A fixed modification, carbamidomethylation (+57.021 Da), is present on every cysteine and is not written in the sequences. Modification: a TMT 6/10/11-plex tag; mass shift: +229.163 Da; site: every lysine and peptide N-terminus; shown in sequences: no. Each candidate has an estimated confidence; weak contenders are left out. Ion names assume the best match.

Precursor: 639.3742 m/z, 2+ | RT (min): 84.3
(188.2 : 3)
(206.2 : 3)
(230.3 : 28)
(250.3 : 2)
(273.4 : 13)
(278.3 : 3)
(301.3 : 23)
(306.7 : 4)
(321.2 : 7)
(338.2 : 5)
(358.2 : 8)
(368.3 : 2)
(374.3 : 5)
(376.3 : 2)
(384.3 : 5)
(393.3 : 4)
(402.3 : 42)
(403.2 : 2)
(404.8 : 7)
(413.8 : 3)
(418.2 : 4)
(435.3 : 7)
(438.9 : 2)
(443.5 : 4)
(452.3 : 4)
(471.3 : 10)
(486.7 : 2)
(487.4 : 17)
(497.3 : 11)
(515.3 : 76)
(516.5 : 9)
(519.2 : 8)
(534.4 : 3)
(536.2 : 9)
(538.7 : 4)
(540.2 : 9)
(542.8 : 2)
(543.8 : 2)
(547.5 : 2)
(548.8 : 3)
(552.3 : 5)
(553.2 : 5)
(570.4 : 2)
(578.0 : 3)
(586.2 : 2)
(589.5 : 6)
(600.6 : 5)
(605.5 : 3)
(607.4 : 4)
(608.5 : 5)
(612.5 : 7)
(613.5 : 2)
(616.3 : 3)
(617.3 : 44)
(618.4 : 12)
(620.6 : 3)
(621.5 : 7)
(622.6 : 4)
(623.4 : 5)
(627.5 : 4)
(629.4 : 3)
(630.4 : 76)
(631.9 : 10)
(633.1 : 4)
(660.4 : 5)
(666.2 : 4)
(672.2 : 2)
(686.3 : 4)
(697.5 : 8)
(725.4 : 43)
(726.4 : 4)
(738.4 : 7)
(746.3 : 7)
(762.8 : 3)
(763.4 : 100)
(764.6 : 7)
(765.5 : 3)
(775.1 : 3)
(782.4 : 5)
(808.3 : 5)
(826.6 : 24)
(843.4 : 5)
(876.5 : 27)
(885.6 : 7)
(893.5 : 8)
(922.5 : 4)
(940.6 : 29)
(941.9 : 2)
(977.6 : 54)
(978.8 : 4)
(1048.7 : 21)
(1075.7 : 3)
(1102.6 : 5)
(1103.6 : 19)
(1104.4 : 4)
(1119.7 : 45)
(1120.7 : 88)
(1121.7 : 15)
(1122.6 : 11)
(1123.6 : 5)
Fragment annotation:
ion	m/z
y(2) +YR	338.2
y(3) +N	452.3
y(6) +PIT	763.4
y(7) +L	876.5
y(8) +T	977.6
b(1) +A	301.3
b(2) +T	402.3
b(3) +L	515.3
b(4) +P	612.5
b(5) +I	725.4
b(6) +T	826.6
b(7) +N	940.6
b(8) +Y	1103.6
y(2)-NH3	321.2
y(4)-NH3	536.2
b(2)-H2O	384.3
b(3)-H2O	497.3
b(7)-H2O	922.5
a(1)	273.4
a(2)	374.3
a(3)	487.4
a(5)	697.5
prec-H2O^2	630.4
b(2) M+1	403.2
b(3) M+1	516.5
b(4) M+1	613.5
b(5) M+1	726.4
y(6) M+1	764.6
y(8) M+1	978.8
First choice: ATLPITNYR
P(correct): 99%
Alternative assignments: n/a
Modified residues: only the fixed ones
Molecular formula: C55[13C]4H97N14[15N]O16
Calculated mass: 1276.7342 Da
Measured neutral mass: 1276.734 Da
Peptide ends: one end was not made by the enzyme

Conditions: organism=Paratrimastix pyriformis. Recorded for this sample: material: cells; tmt channels: differential centrifugation subcellular fractions (LOPIT). Digested with trypsin. These are CID spectra acquired on Orbitrap Fusion. The fragment scans are low resolution (about ±0.5 m/z).